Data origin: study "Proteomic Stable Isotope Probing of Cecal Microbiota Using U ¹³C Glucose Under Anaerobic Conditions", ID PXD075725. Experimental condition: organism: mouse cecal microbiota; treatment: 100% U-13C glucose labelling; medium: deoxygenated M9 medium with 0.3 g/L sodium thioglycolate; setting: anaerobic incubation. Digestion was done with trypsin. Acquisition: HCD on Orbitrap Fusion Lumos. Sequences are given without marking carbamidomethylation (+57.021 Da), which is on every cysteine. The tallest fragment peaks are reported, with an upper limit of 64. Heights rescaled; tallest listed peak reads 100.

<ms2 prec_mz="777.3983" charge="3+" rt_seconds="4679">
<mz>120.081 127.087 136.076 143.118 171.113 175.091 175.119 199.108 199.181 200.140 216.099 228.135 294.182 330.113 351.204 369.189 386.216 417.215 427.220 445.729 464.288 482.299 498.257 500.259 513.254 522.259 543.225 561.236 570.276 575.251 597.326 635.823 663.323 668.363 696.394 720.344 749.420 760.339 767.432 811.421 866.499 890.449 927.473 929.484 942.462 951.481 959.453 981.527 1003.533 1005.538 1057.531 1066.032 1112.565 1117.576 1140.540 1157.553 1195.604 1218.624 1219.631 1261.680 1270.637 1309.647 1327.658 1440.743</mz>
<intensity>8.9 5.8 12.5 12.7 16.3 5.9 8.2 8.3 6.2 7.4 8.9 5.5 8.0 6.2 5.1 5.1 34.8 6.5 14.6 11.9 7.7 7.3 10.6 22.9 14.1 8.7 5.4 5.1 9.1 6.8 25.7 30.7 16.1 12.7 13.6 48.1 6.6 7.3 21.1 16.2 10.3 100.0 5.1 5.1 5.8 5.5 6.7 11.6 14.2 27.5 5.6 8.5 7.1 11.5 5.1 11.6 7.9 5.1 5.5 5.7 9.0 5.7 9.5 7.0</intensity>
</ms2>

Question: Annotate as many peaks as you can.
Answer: 175.119 is y1 +R | 386.216 is y3 +PN | 500.259 is y4 +N | 663.323 is y5 +Y | 720.344 is y6 +G | 890.449 is y8 +IG | 445.729 is y8++ | 1003.533 is y9 +L | 1117.576 is y10 +N | 1218.624 is y11 +T | 171.113 is b2 +VA | 482.299 is b5 +PTI | 597.326 is b6 +D | 668.363 is b7 +A | 767.432 is b8 +V | 866.499 is b9 +V | 981.527 is b10 +D | 1112.565 is b11 +M | 1327.658 is b13 +TN | 1440.743 is b14 +L | 369.189 is y3-NH3 | 760.339 is y7-NH3 | 351.204 is b4-H2O | 464.288 is b5-H2O | 749.420 is b8-H2O | 1195.604 is b12-H2O | 1309.647 is b13-H2O | 143.118 is a2 | 199.108 is PT internal | 200.140 is NL-CO internal | 216.099 is TN internal | 228.135 is NL internal | 427.220 is PTID internal | 498.257 is PTIDA internal | 136.076 is imm(Y) | 1219.631 is y11 13C

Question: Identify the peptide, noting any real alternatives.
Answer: VAPTIDAVVDMTNLIGGYNPNR
Estimated confidence: 99%

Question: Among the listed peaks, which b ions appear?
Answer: b2, b5, b6, b7, b8, b9, b10, b11, b13 and b14.